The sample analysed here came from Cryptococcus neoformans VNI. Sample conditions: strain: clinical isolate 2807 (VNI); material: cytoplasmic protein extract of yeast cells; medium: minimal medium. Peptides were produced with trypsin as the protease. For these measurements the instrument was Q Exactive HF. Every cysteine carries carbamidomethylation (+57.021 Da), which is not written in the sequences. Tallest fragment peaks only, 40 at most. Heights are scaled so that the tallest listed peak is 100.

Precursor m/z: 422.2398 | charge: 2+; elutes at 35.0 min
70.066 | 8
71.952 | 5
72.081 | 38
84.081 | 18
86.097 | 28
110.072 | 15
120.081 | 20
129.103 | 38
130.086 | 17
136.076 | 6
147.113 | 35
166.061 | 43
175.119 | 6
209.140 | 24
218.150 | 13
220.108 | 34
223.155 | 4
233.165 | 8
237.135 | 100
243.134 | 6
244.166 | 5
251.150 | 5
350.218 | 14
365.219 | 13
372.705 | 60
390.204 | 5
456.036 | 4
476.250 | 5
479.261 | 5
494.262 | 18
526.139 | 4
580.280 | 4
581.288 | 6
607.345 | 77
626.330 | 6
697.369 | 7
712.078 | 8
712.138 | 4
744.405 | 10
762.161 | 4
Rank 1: VHIEFAK [near certain]
Modified residues: none
Elemental formula: C40H62N10O10
Error: +0.0 ppm
Intensity explained: 80%
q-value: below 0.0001
From protein: Argininosuccinate synthase (CNAG_00930, J9VRF4)
Species: Cryptococcus neoformans
Residues whose order the peaks leave open: none
Peaks accounted for:
70.066 | 8 [?]
71.952 | 5 [?]
72.081 | 38 [Imm-V]
84.081 | 18 [Imm-K-NH3]
86.097 | 28 [Imm-L/I]
110.072 | 15 [Imm-H]
120.081 | 20 [Imm-F]
129.103 | 38 [y1-H2O]
130.086 | 17 [y1-NH3]
136.076 | 6 [?]
147.113 | 35 [y1]
166.061 | 43 [?]
175.119 | 6 [?]
209.140 | 24 [a2]
218.150 | 13 [y2]
220.108 | 34 [?]
223.155 | 4 [internal HI-CO]
233.165 | 8 [?]
237.135 | 100 [b2]
243.134 | 6 [internal IE]
244.166 | 5 [?]
251.150 | 5 [internal HI]
350.218 | 14 [b3]
365.219 | 13 [y3]
372.705 | 60 [y6^2+]
390.204 | 5 [internal IEF]
456.036 | 4 [?]
476.250 | 5 [y4-H2O]
479.261 | 5 [b4]
494.262 | 18 [y4]
526.139 | 4 [?]
580.280 | 4 [?]
581.288 | 6 [?]
607.345 | 77 [y5]
626.330 | 6 [b5]
697.369 | 7 [b6]
712.078 | 8 [?]
712.138 | 4 [?]
744.405 | 10 [y6]
762.161 | 4 [?]